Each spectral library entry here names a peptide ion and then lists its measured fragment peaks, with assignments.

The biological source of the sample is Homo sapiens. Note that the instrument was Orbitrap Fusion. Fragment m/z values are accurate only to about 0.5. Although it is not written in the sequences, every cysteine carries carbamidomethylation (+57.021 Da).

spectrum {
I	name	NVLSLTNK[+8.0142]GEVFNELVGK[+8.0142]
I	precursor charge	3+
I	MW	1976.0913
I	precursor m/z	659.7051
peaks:
1122.33|13; 1121.40|18; 1100.52|13 "y10 13C"; 1099.52|27 "y10";
1021.46|11; 1020.40|17; 917.41|10; 908.28|12;
907.36|14; 882.63|18 "y16++"; 855.45|9; 814.38|14 "y7";
792.32|10; 757.27|14; 756.36|23; 726.37|15;
725.55|13; 667.37|10 "y6"; 657.32|27; 630.26|9;
629.43|11; 618.45|9 "y11++"; 614.38|13; 579.35|13;
546.28|9; 544.25|9; 529.23|14; 489.22|10;
488.21|42; 480.23|9; 424.26|9 "y4"; 415.22|14;
399.20|9; 398.17|19; 397.18|11 "b4-NH3"; 391.12|10;
380.15|12; 352.15|10; 327.20|13 "b3"; 311.19|19 "y3";
302.16|9; 285.10|23; 284.10|15; 277.11|12;
276.12|70; 257.07|12; 251.12|10; 244.24|13;
234.09|9; 233.11|12; 217.12|12; 215.10|11;
214.08|34 "b2"; 213.08|15; 212.11|37 "y2"; 201.10|13;
187.05|18; 186.07|100 "a2"; 185.08|22; 183.09|12;
175.09|15; 173.11|15; 169.06|20; 159.02|10
}
Estimated confidence: 99%

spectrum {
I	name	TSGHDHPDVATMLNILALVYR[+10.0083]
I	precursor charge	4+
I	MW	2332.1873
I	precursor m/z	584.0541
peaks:
1250.50|8 "b12 13C"; 1249.47|12 "b12"; 1119.43|8 "b11 13C"; 1118.44|11 "b11";
1101.37|12 "b11-H2O 13C"; 1100.40|14 "b11-H2O"; 1018.41|6 "b10 13C"; 1017.40|10 "b10";
971.53|5 "y8"; 946.41|6 "b9"; 857.53|8 "y7"; 847.33|4 "b8";
795.61|8 "b15++"; 746.44|6; 745.44|23 "y6 13C"; 744.45|56 "y6";
740.40|10; 739.78|8; 739.06|40 "b14++"; 729.92|5 "b14-H2O++";
716.56|5; 682.77|6; 682.03|25 "b13++"; 668.13|5;
640.39|9; 635.28|9 "b6"; 633.39|6; 632.36|30 "y5 13C";
631.40|100 "y5"; 630.45|8; 626.36|8; 625.44|38 "b12++";
617.34|15; 616.42|41 "b12-H2O++"; 611.32|8; 603.38|5;
602.50|4; 587.40|5; 569.36|5; 561.36|12 "y4 13C";
560.37|74 "y4"; 559.71|39 "b11++"; 552.44|4; 551.41|52;
550.77|53 "b11-H2O++"; 541.86|5; 537.54|7; 509.47|23 "b10++";
473.83|12 "b9++"; 459.97|7; 448.29|6 "y3 13C"; 447.30|25 "y3";
429.27|5; 424.29|9 "b8++"; 359.20|5; 348.18|10 "y2";
330.16|14 "y2-H2O"; 233.10|4; 228.12|8 "b3-H2O"; 213.13|4;
200.12|6; 185.14|29 "y1"; 167.10|5 "y1-H2O"; 157.13|8
}
Estimated confidence: 99%